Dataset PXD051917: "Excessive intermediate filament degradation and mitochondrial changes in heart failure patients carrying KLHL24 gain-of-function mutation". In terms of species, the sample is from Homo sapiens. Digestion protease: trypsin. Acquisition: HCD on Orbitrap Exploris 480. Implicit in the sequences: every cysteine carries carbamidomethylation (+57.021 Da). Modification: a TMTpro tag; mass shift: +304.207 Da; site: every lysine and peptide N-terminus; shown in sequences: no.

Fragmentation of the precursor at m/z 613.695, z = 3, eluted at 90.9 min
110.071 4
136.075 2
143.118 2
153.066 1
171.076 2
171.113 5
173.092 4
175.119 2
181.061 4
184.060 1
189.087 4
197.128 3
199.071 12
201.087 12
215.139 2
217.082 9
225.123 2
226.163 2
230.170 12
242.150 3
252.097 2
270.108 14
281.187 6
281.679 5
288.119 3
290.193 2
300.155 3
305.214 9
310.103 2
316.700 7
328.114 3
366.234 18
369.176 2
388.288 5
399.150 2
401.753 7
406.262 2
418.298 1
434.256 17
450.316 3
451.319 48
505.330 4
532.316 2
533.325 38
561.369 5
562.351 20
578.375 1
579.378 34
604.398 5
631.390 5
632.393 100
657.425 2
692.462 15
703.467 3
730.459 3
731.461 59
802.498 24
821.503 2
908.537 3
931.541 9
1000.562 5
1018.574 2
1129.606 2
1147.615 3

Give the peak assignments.
- y1, 451.319
- y1²⁺, 226.163
- y2, 579.378
- y2²⁺, 290.193
- y3, 692.462
- y4, 821.503
- y5, 908.537
- b1, 434.256
- b2, 533.325
- b3, 632.393
- b4, 731.461
- b5, 802.498
- b6, 931.541
- b7, 1018.574
- b8, 1147.615
- y2-H2O, 561.369
- y2-NH3, 562.351
- y2-NH3²⁺, 281.679
- b7-H2O, 1000.562
- b8-H2O, 1129.606
- a1, 406.262
- a2, 505.330
- a3, 604.398
- a4, 703.467
- int(VA-CO), 143.118
- int(VA), 171.113
- int(AE-CO), 173.092
- int(ES-CO), 189.087
- int(ES-H2O), 199.071
- int(AE), 201.087
- int(ES), 217.082
- int(LQ), 242.150
- int(AES-H2O), 270.108
- int(AES), 288.119
- int(VAE), 300.155
- cleaved tag, 305.214

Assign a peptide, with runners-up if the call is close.
EVVVAESELQK
Est. probability: 99%

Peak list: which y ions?
y1, y2, y3, y4 and y5.

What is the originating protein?
Protein DPCD (DPCD, Q9BVM2), residues 175 to 185.